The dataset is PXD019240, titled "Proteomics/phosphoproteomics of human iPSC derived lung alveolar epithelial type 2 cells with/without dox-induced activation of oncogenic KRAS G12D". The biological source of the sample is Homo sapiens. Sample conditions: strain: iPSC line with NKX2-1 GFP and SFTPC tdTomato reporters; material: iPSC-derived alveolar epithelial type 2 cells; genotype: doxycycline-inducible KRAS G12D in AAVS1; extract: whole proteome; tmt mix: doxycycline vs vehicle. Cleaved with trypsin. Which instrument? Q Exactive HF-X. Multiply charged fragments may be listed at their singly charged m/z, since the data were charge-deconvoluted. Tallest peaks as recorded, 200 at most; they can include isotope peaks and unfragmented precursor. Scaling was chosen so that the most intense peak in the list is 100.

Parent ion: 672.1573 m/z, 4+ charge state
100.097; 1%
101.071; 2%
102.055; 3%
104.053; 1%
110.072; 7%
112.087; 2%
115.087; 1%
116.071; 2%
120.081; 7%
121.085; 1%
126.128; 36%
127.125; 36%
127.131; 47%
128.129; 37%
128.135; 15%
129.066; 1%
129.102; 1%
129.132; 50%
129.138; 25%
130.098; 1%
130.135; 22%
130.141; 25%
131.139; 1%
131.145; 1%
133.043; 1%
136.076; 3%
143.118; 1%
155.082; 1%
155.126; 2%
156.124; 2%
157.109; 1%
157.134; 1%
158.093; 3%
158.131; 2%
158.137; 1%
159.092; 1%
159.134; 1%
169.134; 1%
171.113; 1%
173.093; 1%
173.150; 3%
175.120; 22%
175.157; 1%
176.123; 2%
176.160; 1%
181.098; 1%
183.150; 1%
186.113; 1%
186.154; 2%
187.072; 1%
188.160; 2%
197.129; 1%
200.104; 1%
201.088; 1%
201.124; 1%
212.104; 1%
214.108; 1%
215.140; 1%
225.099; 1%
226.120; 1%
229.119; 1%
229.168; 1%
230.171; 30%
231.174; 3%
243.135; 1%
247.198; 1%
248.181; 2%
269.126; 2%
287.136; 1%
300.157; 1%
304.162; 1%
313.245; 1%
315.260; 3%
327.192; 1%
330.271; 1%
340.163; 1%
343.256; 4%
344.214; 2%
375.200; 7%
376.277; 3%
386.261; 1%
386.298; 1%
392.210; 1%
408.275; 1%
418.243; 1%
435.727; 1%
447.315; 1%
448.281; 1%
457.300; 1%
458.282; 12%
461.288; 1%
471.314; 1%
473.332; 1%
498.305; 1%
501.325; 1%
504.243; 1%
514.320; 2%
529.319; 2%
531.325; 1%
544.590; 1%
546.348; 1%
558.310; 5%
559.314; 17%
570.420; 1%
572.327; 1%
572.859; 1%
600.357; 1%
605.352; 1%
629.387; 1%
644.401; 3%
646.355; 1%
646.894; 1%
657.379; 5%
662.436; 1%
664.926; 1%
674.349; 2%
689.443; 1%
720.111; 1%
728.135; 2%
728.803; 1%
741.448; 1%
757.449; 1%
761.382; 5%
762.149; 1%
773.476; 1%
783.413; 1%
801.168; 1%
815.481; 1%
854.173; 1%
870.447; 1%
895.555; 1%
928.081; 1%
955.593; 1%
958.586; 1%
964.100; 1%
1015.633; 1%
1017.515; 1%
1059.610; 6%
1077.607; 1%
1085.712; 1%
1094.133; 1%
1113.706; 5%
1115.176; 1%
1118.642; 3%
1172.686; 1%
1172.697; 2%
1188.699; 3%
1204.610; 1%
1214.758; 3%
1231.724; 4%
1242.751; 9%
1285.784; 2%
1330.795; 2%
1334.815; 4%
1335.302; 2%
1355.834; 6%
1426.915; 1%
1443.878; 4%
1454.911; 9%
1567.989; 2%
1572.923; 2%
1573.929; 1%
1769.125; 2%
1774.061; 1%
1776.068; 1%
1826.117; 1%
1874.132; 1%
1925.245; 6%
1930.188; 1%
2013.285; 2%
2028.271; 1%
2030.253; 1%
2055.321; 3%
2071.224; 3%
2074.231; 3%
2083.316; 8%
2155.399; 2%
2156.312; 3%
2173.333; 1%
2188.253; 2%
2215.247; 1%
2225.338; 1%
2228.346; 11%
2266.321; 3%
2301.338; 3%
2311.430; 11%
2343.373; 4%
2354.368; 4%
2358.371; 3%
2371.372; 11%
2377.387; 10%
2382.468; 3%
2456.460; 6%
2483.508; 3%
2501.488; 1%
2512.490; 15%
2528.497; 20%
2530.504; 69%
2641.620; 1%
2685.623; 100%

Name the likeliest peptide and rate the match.
[+229.1629]-LDAQVK[+229.1629]ELVLK[+229.1629]SAVEAER
Estimated probability: 99%
Lower-ranked matches: none in contention

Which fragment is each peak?
Imm-Q 101.071 | Imm-E 102.055 | Imm-R-NH3 112.087 | reporter ion 126.128 | reporter ion 127.125 | reporter ion 127.131 | reporter ion 128.129 | reporter ion 128.135 | reporter ion 129.132 | reporter ion 129.138 | reporter ion 130.135 | reporter ion 130.141 | reporter ion 131.139 | reporter ion 131.145 | y_1-H2O+ 157.109 | y_1-NH3+ 158.093 | y_1+ 175.120 | y_1+ isotope 176.123 | tag ion 230.171 | tag ion isotope 231.174 | y_2-NH3+ 287.136 | internal AVE 300.157 | y_2+ 304.162 | a_1+ 315.260 | b_1+ 343.256 | y_3+ 375.200 | b_2+ 458.282 | a_3+ 501.325 | y_4+ 504.243 | b_3+ 529.319 | internal VLK[+229.1629] 570.420 | a_4+ 629.387 | b_4+ 657.379 | y_6+ 674.349 | b_14+++ 728.135 | y_7+ 761.382 | a_6+ 1085.712 | b_6+ 1113.706 | y_8+ 1118.642 | a_7+ 1214.758 | y_9+ 1231.724 | b_7+ 1242.751 | y_10+ 1330.795 | b_8+ 1355.834 | a_9+ 1426.915 | y_11+ 1443.878 | b_9+ 1454.911 | b_10+ 1567.989 | y_12+ 1572.923 | y_12+ isotope 1573.929 | b_11+ 1925.245 | y_13+ 1930.188 | a_13+ 2055.321 | b_13+ 2083.316 | y_16+ 2228.346 | b_15+ 2311.430 | y_17+ 2343.373 | b_16+ 2382.468 | precursor+ 2685.623

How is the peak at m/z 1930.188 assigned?
Peak at m/z 1930.188, assigned y_13+: the last 13 residues (KELVLKSAVEAER), charge 1+.